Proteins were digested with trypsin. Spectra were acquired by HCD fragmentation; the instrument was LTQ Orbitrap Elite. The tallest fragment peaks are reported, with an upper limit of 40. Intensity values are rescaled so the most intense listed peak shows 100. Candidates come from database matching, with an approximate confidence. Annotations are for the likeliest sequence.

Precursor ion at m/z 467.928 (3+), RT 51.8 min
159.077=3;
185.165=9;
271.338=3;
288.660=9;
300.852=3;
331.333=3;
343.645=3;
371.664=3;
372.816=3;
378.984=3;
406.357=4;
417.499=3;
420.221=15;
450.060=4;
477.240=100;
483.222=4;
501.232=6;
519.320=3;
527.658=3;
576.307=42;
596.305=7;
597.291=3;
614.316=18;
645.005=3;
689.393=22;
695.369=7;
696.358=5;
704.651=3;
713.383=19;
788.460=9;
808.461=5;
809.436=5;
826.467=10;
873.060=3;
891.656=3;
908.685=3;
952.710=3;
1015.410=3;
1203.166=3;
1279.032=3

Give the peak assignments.
420.221: y4
477.240: y5
576.307: y6
288.660: y6²⁺
689.393: y7
788.460: y8
159.077: b2
501.232: b5
614.316: b6
713.383: b7
826.467: b8
483.222: b5-H2O
596.305: b6-H2O
597.291: b6-NH3
695.369: b7-H2O
696.358: b7-NH3
808.461: b8-H2O
809.436: b8-NH3

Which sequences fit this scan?
ASVNEIVLVGGSTR
Match probability: 99%

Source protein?
Probable heat shock protein ssa2 (ssa2, O59855), residues 327 to 340.

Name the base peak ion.
The m/z 477.240 peak is y5, meaning the last 5 residues (GGSTR), charge 1+.

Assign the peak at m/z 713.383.
The ion at m/z 713.383 is b7, corresponding to the first 7 residues (ASVNEIV), charge 1+.